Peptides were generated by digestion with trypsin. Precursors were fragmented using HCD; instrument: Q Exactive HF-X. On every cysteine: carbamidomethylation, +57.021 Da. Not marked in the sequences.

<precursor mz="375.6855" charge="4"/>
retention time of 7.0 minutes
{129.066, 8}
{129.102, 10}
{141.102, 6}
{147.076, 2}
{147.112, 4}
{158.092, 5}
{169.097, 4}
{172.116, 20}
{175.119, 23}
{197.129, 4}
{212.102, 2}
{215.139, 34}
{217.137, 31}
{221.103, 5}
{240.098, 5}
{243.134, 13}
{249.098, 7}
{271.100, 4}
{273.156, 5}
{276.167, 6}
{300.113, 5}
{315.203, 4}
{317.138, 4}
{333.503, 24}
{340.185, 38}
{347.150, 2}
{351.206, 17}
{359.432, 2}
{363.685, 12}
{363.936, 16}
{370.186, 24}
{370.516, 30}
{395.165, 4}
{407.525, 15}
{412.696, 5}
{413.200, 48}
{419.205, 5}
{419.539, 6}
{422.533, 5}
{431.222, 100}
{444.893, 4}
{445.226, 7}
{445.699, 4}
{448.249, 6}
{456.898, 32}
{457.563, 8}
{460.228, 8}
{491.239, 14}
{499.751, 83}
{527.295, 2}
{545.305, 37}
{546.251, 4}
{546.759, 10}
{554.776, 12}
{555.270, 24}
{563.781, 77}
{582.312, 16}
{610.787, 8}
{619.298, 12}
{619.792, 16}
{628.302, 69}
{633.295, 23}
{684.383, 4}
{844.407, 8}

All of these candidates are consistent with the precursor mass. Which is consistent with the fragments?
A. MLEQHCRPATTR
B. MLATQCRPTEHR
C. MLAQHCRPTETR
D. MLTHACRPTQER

A, sequence MLEQHCRPATTR.

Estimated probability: 0.99
Peaks accounted for: 141.10 (int(PA-CO)); 158.09 (y1-NH3+); 169.10 (int(PA)); 175.12 (y1+); 215.14 (int(LE-CO)); 217.14 (a2+); 243.13 (int(LE)); 273.16 (y5++); 276.17 (y2+); 317.14 (int(CR)); 333.50 (y8+++); 351.21 (y6++); 395.17 (int(EQH)); 419.21 (y10+++); 419.54 (y10+++ iso1); 431.22 (y7++); 448.25 (y4+); 456.90 (y11+++); 491.24 (y8-NH3++); 499.75 (y8++); 527.30 (y5-H2O+); 545.31 (y5+); 554.78 (y9-H2O++); 555.27 (y9-NH3++); 563.78 (y9++); 619.30 (y10-H2O++); 619.79 (y10-NH3++); 628.30 (y10++); 684.38 (y6-NH3+); 844.41 (y7-NH3+)